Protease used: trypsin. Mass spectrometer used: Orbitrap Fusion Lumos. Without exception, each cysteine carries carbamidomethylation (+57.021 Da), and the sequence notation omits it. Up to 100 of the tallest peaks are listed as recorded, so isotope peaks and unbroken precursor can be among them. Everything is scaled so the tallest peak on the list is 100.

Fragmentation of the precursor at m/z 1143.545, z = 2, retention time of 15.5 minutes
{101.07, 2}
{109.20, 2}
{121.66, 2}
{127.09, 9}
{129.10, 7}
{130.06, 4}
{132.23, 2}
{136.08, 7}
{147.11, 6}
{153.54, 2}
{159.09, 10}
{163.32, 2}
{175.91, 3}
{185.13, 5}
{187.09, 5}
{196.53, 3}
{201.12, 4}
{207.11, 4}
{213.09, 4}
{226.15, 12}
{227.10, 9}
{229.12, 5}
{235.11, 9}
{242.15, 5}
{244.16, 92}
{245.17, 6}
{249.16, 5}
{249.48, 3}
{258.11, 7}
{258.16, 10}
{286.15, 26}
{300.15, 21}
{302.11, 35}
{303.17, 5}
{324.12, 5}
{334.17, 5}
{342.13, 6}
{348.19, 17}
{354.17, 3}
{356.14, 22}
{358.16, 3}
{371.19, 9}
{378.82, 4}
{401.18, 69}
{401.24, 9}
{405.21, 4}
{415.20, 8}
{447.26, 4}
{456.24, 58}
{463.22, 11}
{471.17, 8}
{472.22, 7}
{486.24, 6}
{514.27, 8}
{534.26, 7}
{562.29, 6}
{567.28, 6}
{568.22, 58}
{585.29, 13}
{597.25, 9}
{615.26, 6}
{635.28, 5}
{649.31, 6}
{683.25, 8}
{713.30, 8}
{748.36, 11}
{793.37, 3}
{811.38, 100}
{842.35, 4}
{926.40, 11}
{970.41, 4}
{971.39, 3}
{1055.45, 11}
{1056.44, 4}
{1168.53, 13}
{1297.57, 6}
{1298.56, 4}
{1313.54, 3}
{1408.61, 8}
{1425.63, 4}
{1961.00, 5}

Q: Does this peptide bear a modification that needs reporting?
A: No modifications to list.

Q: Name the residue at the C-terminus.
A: Lysine [K].

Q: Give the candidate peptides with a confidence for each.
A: {"VWDIAYLQEIEDPEEPDPK": "99%"}

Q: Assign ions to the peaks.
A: 101.07 (imm Q); 129.10 (y1-H2O); 136.08 (imm Y); 147.11 (y1); 159.09 (imm W); 185.13 (int. IA); 201.12 (int. DI-CO); 207.11 (int. AY-CO); 213.09 (int. DP); 226.15 (y2-H2O); 227.10 (int. PE); 229.12 (int. DI); 235.11 (int. AY); 242.15 (int. LQ); 244.16 (y2); 245.17 (y2 M+1); 258.11 (int. QE); 258.16 (a2); 286.15 (b2); 300.15 (int. DIA); 302.11 (int. WD); 324.12 (int. EDP-H2O); 342.13 (int. EDP); 348.19 (int. IAY); 356.14 (int. PEE); 371.19 (int. LQE); 401.18 (b3); 405.21 (int. YLQ); 415.20 (int. WDI); 456.24 (y4); 463.22 (int. DIAY); 471.17 (int. EDPE); 486.24 (int. WDIA); 514.27 (b4); 534.26 (int. YLQE); 567.28 (y5-H2O); 568.22 (int. PEEPD); 748.36 (b6); 793.37 (y7-H2O); 811.38 (y7); 926.40 (y8); 1055.45 (y9); 1168.53 (y10); 1297.57 (y11); 1408.61 (y12-NH3); 1425.63 (y12)

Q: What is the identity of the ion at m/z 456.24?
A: Peak m/z 456.24 -> y4: the last 4 residues (PDPK), charge 1+.

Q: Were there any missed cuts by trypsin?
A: No missed cleavages.

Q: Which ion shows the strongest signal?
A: That peak, m/z 811.38, is y7: the last 7 residues (PEEPDPK), charge 1+.